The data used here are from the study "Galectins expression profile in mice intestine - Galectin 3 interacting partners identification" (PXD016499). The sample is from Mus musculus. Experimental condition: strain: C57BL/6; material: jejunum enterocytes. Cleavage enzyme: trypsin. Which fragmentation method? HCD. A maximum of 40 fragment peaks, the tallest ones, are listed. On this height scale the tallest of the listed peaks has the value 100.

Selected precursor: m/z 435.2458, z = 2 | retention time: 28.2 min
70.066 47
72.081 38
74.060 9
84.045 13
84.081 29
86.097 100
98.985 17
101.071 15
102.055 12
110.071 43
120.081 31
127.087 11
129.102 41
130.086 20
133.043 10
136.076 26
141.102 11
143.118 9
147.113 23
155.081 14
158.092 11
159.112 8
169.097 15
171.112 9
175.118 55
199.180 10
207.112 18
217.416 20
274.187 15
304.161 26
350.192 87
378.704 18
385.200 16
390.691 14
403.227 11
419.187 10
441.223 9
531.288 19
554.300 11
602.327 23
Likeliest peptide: LGPAQEVR [almost certain, 99%]
PTMs: none | Molecular formula: C37H64N12O12 | Mass error: +0.4 ppm | Explained intensity: 58% | Bond coverage: 7 of 7 | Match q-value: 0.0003 | From protein: MKIAA1783 protein (Myo15b, Q69ZA4) | Location: 856-863 | Protein's organism: Mus musculus | Measured neutral mass: 868.477 Da | Stretches of unproven order: none
Fragment ions: 175.118 -> y1, 274.187 -> y2, 403.227 -> y3, 531.288 -> y4, 602.327 -> y5, 350.192 -> y6++, 378.704 -> y7++, 171.112 -> b2, 158.092 -> y1-NH3, 143.118 -> a2, 127.087 -> internal GP-CO, 141.102 -> internal PA-CO, 155.081 -> internal GP, 169.097 -> internal PA, 70.066 -> Imm-P, 72.081 -> Imm-V, 84.045 -> Imm-E-H2O, 86.097 -> Imm-L/I, 101.071 -> Imm-Q, 102.055 -> Imm-E